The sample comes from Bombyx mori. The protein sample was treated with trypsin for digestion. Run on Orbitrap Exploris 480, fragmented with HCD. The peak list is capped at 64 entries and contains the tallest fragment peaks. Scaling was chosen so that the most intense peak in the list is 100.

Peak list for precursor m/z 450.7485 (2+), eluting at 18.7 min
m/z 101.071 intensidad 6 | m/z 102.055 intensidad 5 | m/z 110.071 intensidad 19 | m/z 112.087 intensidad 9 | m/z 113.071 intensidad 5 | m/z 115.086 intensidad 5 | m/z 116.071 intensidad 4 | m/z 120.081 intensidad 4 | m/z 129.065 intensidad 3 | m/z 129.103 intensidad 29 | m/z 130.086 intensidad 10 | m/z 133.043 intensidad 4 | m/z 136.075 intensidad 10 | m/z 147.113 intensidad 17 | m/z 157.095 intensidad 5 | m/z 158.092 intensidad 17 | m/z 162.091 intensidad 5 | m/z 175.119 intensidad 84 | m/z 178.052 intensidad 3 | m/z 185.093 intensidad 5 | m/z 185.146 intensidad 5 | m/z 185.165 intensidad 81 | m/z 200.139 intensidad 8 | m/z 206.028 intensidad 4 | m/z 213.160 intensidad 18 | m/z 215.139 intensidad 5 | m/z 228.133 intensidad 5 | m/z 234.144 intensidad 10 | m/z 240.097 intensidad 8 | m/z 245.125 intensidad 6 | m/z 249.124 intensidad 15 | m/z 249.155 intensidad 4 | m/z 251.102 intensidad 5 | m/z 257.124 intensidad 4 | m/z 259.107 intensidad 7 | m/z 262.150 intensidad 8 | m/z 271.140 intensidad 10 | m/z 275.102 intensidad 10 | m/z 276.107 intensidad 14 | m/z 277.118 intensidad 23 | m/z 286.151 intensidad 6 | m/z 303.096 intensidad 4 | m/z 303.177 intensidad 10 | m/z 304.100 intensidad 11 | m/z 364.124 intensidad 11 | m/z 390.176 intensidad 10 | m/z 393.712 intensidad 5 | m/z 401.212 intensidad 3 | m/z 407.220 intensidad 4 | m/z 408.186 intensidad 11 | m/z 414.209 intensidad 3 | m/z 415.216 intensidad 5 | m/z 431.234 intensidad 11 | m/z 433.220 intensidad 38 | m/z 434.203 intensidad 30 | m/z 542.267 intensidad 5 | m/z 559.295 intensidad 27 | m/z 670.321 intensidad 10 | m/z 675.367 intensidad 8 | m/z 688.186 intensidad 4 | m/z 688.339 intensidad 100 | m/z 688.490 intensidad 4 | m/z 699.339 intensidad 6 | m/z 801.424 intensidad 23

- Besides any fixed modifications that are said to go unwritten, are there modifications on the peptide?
  The answer is no.

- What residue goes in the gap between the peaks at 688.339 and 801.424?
  gap=113.085; residue=leucine or isoleucine (L/I); residue mass=113.084

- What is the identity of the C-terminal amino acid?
  Arginine, symbol R.

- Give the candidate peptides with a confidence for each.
  VIEQQQR
Match confidence: almost certain

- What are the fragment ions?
  688.339: y5
175.119: y1
185.165: a2
559.295: y4
801.424: y6
213.160: b2
158.092: y1-NH3
431.234: y3
670.321: y5-H2O
303.177: y2
112.087: imm(R-NH3)
286.151: y2-NH3
101.071: imm(Q)
102.055: imm(E)
542.267: y4-NH3
257.124: QQ internal
414.209: y3-NH3
401.212: y6²⁺

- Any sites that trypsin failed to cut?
  Zero missed sites.

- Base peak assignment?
  The peak at m/z 688.339 comes from y5, that is, the last 5 residues (EQQQR), charge 1+.

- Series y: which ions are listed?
  y1, y2, y3, y4, y5 and y6.

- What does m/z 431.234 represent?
  m/z 431.234: y3, the last 3 residues (QQR), charge 1+.